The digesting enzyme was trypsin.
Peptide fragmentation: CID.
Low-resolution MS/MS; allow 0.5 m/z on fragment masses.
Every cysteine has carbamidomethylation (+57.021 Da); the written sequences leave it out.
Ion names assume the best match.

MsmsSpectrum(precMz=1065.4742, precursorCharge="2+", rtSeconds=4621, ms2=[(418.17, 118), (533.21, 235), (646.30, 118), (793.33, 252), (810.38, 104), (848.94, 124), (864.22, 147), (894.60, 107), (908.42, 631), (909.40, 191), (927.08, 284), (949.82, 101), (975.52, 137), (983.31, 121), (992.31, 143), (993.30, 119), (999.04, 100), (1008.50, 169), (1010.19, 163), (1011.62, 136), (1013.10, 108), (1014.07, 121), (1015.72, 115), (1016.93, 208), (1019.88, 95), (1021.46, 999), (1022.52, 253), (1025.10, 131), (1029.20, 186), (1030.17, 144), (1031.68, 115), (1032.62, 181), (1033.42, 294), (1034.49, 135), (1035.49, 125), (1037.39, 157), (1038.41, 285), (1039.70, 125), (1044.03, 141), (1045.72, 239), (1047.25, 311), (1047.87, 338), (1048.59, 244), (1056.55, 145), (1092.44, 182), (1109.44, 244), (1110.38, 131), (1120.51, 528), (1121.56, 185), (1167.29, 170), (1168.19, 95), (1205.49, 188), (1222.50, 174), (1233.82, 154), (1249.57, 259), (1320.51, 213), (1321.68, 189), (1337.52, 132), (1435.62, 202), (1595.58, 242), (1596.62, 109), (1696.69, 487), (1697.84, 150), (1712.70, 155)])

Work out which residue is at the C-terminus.
R, arginine.

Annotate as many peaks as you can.
1021.46 y(9), 908.42 y(8), 1120.51 y(10), 1696.69 y(15), 927.08 y(17)(2+), 1249.57 y(11), 1022.52 y(9) 13C, 793.33 y(7), 1109.44 b(10), 1595.58 y(14), 533.21 y(5), 1320.51 y(12) or b(12)-NH3, 1435.62 y(13), 909.40 y(8) 13C, 1205.49 b(11)-NH3, 1121.56 y(10) 13C, 1092.44 b(10)-NH3, 1222.50 b(11), 1008.50 y(18)(2+), 1712.70 b(15), 1697.84 y(15) 13C, 864.22 b(8)-NH3, 1056.55 p-H2O(2+), 992.31 b(9)-H2O, 1337.52 b(12), 1110.38 b(10) 13C, 848.94 y(15)(2+), 646.30 y(6), 418.17 y(4), 1596.62 y(14) 13C, 810.38 b(7)

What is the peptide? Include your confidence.
NYGVTCDAEVLDM[+15.9949]LDTAAR [high, 99%]

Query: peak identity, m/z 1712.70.
What appears at m/z 1712.70 is b(15), namely the first 15 residues (NYGVTCDAEVLDMLD), charge 1+.

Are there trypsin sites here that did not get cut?
Count: 0.